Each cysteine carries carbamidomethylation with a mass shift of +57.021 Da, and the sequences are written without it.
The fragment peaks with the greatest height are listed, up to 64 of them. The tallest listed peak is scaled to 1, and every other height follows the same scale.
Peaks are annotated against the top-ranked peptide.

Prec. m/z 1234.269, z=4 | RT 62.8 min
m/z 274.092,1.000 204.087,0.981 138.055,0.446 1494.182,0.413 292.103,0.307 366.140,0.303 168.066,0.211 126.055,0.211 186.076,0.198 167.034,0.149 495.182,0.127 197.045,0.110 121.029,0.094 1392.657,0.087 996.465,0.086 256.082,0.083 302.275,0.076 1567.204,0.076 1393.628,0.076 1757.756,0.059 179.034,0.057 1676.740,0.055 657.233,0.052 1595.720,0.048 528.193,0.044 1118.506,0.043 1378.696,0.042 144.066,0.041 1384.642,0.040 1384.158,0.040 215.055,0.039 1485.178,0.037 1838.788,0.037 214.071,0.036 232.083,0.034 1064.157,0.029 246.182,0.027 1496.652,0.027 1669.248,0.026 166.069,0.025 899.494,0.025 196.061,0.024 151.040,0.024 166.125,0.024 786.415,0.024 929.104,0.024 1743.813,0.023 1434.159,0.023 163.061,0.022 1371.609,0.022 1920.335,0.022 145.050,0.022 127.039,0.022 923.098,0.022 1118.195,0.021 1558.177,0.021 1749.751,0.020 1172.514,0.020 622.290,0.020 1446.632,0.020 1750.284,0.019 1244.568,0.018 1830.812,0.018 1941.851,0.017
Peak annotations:
ion	m/z
y2 +VK	246.182
y5 +TCD	622.290
b7	786.415
b8 +I	899.494
b12	1378.696
b15 +YSD	1743.813
HexNAc fragment	138.055
HexNAc fragment	144.066
HexNAc-2H2O	168.066
HexNAc-H2O	186.076
HexNAc	204.087
NeuAc-H2O	274.092
NeuAc	292.103
HexHexNAc	366.140
Hex2HexNAc	528.193
HexHexNAcNeuAc	657.233
Y1^3	996.465
Y2^3	1064.157
Y3^3	1118.195
Y0^2	1392.657
Y1^2	1494.182
Y1+Fuc^2	1567.204
Y2^2	1595.720
Y3^2	1676.740
Y4^2	1757.756
Y5^2	1838.788
Ranked matches:
1. WKDGSIVIHNLDYSDN(HexNAc3Hex5Fuc1NeuAc2)GTFTCDVK picked at isotope +2 90%
Monoisotopic mass: 4931.0371 Da | Cleavages seen: 6 of 23 | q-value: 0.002 | Protein match: Myelin protein P0 (MPZ, P25189) | Neutral mass: 4933.047 Da (M+2 peak) | Order not fixed by the main ion series: W1-V7, H9-D12, Y13-D15, N16-F19, T20-D22, V23-K24

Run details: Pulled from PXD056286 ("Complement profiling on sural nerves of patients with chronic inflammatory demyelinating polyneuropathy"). Source species: Homo sapiens. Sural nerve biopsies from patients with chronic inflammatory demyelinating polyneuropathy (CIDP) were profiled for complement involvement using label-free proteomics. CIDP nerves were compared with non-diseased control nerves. Experimental condition: material: sural nerve. Digest: trypsin. The measurements used Q Exactive HF as the mass spectrometer and HCD for fragmentation.